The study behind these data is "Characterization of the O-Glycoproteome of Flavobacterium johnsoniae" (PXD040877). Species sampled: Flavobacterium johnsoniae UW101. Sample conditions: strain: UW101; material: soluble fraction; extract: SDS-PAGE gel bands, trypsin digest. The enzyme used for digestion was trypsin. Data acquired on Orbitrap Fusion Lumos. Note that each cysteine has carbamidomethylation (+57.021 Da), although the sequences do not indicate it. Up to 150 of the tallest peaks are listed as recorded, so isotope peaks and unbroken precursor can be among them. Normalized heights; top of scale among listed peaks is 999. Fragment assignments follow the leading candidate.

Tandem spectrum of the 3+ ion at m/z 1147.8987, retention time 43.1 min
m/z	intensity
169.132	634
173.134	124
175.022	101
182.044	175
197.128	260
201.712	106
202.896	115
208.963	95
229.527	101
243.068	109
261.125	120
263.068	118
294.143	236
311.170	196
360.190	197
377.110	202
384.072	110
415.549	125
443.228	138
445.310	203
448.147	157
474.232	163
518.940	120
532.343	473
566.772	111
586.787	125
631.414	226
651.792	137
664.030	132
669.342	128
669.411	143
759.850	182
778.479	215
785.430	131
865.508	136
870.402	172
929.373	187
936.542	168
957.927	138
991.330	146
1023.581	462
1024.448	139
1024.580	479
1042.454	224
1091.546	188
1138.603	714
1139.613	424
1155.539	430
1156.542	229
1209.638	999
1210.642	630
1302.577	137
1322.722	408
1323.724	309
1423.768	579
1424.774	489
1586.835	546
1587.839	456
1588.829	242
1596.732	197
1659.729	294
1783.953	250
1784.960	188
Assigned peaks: 169.132 = int. PV-CO, 197.128 = int. PV, 261.125 = int. IM[+15.9949], 263.068 = b2, 311.170 = int. VNP, 360.190 = int. PVY, 377.110 = b3, 445.310 = y4, 448.147 = b4, 474.232 = int. NPVY, 532.343 = y5, 631.414 = y6, 651.792 = b12²⁺, 778.479 = y7, 865.508 = y8, 929.373 = b9, 936.542 = y9, 1023.581 = y10, 1024.448 = b10-H2O, 1024.580 = y10 13C, 1042.454 = b10, 1091.546 = b11-CH4SO, 1138.603 = y11, 1139.613 = y11 13C, 1155.539 = b11, 1156.542 = b11 13C, 1209.638 = y12, 1210.642 = y12 13C, 1302.577 = b12, 1322.722 = y13, 1323.724 = y13 13C, 1423.768 = y14, 1424.774 = y14 13C, 1586.835 = y15, 1587.839 = y15 13C, 1588.829 = y15 13C2, 1659.729 = b16
Sequence: DM[+15.9949]NAGSVHTLIM[+15.9949]SGVNPVYTLADSASFVSGLKK
P(correct): 99%
Modifications: oxidation on M2 and oxidation on M12; Chemical formula: C149H241N39O50S2; Calculated mass: 3440.6956 Da; Matched intensity: 77%; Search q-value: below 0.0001; Protein: 4Fe-4S ferredoxin, iron-sulfur binding domain protein (Fjoh_1635, A5FJF2); Location: 395-427; Species: Flavobacterium johnsoniae